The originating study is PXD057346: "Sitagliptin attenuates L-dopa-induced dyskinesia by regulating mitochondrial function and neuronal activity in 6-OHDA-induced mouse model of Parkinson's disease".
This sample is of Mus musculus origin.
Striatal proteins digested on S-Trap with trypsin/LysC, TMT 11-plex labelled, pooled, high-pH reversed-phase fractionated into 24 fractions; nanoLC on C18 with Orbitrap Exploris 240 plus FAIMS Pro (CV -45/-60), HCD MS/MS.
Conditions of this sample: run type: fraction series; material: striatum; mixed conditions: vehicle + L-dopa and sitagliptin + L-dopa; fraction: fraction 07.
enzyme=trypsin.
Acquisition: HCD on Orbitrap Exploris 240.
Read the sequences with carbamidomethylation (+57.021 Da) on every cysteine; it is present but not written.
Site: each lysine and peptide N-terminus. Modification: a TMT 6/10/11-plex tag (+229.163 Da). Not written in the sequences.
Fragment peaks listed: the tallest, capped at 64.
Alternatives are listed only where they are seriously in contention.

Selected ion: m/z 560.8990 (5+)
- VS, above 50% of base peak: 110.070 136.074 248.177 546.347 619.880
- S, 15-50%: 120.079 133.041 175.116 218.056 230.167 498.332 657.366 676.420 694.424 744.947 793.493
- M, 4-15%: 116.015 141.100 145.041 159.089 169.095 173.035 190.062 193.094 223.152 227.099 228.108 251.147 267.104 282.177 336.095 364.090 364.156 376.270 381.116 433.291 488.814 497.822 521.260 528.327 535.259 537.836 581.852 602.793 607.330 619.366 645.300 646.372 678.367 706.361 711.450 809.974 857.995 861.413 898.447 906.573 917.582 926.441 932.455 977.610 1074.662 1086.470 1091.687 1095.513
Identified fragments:
175.116 y1+ +R
498.332 y4+ +PII
711.450 y6+ +GR
497.822 y9++ +ALV
1091.687 y10+ +P
546.347 y10++
619.880 y11++ +F
676.420 y12++ +I
744.947 y13++ +H
857.995 y15++ +PE
1086.470 b8+
694.424 y6-NH3+
793.493 y7-NH3+
906.573 y8-NH3+
977.610 y9-NH3+
1074.662 y10-NH3+
537.836 y10-NH3++
141.100 internal PA-CO
169.095 internal PA
223.152 internal HI-CO
227.099 internal PE
251.147 internal HI
267.104 internal EH
282.177 internal PAL
364.156 internal PEH
110.070 Imm-H
120.079 Imm-F
133.041 Imm-C(cam)
136.074 Imm-Y
230.167 tag ion
Assignment: CGYAGSNFPEHIFPALVGRPIIR
Reliability: probable, 90%
Alternative assignments: -
PTMs: only the fixed ones
Formula: C126[13C]4H199N34[15N]O32S
Theoretical neutral mass: 2799.4846 Da
Mass error: -9.3 ppm
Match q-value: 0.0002
Observed mass: 2799.459 Da